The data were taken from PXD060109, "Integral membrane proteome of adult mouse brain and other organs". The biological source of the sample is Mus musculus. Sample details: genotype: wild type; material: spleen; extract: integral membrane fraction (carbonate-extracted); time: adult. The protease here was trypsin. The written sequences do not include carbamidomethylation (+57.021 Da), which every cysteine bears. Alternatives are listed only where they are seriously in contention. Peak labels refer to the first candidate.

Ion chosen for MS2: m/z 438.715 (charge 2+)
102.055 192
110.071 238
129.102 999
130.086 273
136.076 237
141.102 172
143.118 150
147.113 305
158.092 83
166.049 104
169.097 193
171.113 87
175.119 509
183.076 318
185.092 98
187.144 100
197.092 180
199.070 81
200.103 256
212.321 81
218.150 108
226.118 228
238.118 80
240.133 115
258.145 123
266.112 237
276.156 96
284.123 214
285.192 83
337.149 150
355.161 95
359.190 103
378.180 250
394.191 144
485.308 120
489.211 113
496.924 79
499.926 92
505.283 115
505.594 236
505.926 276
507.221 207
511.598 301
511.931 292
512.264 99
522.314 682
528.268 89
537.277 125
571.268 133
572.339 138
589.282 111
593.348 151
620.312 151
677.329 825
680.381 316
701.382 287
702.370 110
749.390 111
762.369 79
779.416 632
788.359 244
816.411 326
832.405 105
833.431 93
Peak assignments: imm(E) at 102.055; y1-H2O at 129.102; y1-NH3 at 130.086; y1 at 147.113; b2-NH3 at 183.076; b2 at 200.103; y2 at 218.150; y3 at 378.180; y7-H2O^2+ at 394.191; y4-H2O at 489.211; y4 at 507.221; y5 at 620.312; y6 at 677.329; y7-NH3 at 788.359
Matches: {"AQGLECAK": "99%"}
Elemental formula: C35H61N11O13S
Calculated mass: 875.4171 Da
Bonds covered: 6 of 7
Protein's organism: Mus musculus